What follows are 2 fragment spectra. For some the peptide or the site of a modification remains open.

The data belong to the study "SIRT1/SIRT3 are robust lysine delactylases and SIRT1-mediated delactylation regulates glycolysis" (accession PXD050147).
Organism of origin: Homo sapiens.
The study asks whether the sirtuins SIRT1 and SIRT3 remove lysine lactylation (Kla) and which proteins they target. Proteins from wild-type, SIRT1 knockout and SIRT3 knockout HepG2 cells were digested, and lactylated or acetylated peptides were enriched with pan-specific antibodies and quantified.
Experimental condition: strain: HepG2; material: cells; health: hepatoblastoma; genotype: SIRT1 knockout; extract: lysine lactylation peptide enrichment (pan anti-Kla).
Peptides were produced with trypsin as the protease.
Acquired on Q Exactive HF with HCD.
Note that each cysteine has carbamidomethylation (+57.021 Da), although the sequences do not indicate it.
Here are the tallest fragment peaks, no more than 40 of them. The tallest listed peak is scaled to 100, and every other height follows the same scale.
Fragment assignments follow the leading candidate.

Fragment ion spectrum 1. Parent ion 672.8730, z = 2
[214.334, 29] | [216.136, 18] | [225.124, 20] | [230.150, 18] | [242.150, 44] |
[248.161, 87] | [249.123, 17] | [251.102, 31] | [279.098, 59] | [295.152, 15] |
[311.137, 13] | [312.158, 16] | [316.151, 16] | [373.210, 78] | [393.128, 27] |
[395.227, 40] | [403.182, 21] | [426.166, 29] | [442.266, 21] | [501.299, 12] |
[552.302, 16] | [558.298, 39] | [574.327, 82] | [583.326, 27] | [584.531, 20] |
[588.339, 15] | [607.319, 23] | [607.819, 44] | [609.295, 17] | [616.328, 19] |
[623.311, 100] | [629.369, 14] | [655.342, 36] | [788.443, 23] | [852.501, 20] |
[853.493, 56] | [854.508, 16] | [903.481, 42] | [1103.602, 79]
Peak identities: 225.124 b2-17; 242.150 b2; 316.151 int. DSL; 373.210 y3; 403.182 int. K[Lactyl]DS; 442.266 b3; 501.299 y4; 552.302 y9^2; 588.339 y5; 607.319 y10-18^2; 607.819 y10-17^2; 616.328 y10^2; 788.443 y7; 903.481 y8; 1103.602 y9
Best candidate: IQK[Lactyl]DSLSKPEK
Confidence: medium
Runners-up: none
Observed mass: 1343.731 Da

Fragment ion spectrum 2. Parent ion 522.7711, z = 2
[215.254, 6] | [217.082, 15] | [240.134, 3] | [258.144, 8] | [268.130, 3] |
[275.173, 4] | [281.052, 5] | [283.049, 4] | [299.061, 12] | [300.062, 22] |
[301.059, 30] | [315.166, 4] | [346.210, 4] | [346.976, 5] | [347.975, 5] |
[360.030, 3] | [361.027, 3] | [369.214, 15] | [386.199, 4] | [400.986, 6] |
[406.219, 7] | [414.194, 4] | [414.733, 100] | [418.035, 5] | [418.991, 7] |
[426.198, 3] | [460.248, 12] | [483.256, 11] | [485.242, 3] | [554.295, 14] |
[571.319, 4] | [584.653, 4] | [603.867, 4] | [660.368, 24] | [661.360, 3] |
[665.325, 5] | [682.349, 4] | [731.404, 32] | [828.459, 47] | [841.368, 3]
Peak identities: 217.082 b2; 258.144 y2-17; 275.173 y2; 315.166 int. K[Lactyl]N; 346.210 y3; 369.214 int. PAK[Lactyl]; 406.219 y7-17^2; 414.733 y7^2; 460.248 y4; 483.256 int. PAK[Lactyl]N; 554.295 int. PAK[Lactyl]NA; 660.368 y5; 682.349 int. PAK[Lactyl]NAQ; 731.404 y6; 828.459 y7
Best candidate: DTPAK[Lactyl]NAQK
Confidence: medium
Runners-up: none
Observed mass: 1043.528 Da